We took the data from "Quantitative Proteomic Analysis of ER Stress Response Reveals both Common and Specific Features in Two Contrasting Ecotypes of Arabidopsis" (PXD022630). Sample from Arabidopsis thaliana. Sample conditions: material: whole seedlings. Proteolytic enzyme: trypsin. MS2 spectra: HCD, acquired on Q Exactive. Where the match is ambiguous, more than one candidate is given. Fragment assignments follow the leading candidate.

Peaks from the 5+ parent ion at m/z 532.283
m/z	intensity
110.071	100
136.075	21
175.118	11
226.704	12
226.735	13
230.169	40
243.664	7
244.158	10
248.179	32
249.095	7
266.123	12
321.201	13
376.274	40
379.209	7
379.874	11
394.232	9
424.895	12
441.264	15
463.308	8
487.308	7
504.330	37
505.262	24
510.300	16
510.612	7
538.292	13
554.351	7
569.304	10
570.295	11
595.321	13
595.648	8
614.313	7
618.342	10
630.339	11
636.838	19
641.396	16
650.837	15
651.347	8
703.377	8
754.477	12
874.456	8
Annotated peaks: 376.274 y1 +K[TMT6plex]; 504.330 y2 +Q; 641.396 y3 +H; 321.201 y3++; 754.477 y4 +L; 510.300 y6++ +HQ; 703.377 y9++ +EQE; 595.321 y12+++ +HQL; 505.262 b2 +[TMT6plex]-M[Oxidation]Q; 618.342 b3 +L; 874.456 b5 +QQ; 570.295 b7++ +HQ; 487.308 y2-NH3; 244.158 y2-NH3++; 630.339 y8-NH3++; 441.264 b2-CH4SO; 554.351 b3-CH4SO; 266.123 internal-QH; 379.209 internal-HQL; 110.071 imm(H); 230.169 intact tag; 595.648 y12+++ M+1
Rank 1: [TMT6plex]-M[Oxidation]QLQQHQLEQEHQLHQK[TMT6plex] (0.99)
Modifications: a TMT 6/10/11-plex tag on the N-terminus, oxidation on M1 and a TMT 6/10/11-plex tag on K17
Theoretical neutral mass: 2656.3909 Da